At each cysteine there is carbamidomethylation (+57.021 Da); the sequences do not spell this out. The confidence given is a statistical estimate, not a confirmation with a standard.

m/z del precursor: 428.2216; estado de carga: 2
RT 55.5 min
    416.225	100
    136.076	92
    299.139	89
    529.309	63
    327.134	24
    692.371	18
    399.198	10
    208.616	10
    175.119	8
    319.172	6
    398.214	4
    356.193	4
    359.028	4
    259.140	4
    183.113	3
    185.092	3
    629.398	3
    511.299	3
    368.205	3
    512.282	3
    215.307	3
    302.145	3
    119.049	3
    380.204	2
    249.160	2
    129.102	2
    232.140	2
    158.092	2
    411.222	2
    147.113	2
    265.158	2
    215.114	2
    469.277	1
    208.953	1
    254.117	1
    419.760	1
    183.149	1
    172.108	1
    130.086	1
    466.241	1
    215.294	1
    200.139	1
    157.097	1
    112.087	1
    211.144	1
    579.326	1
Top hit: YYLPSGR (99%)
Modifications: none
Formula: C40H58N10O11
Theoretical neutral mass: 854.4287 Da
Error: -0.0 ppm
Matched intensity: 90%
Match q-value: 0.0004
Source protein: Tail-specific protease (NAMH_0652, B9L8V6)
Location: 328-334
Observed mass: 854.429 Da
Order not fixed by the main ion series: none
Fragment assignments: {"y4": 416.225, "imm. Y": 136.076, "a2": 299.139, "y5": 529.309, "b2": 327.134, "y6": 692.371, "y4-NH3": 399.198, "y4++": 208.616, "y1": 175.119, "y3": 319.172, "y4-H2O": 398.214, "int. PS": 185.092, "y5-H2O": 511.299, "y5-NH3": 512.282, "y3-NH3": 302.145, "y2": 232.140, "y1-NH3": 158.092, "y5++": 265.158, "y2-NH3": 215.114, "int. LP-CO": 183.149, "int. PS-CO": 157.097, "imm. R-NH3": 112.087, "int. LP": 211.144}

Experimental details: The sample material stems from Nautilia sp. PV-1. Experimental condition: strain: PV-1; material: cells; genome: NZ_CP026530. Protease for the digest: trypsin. The mass spectrometer was Q Exactive HF.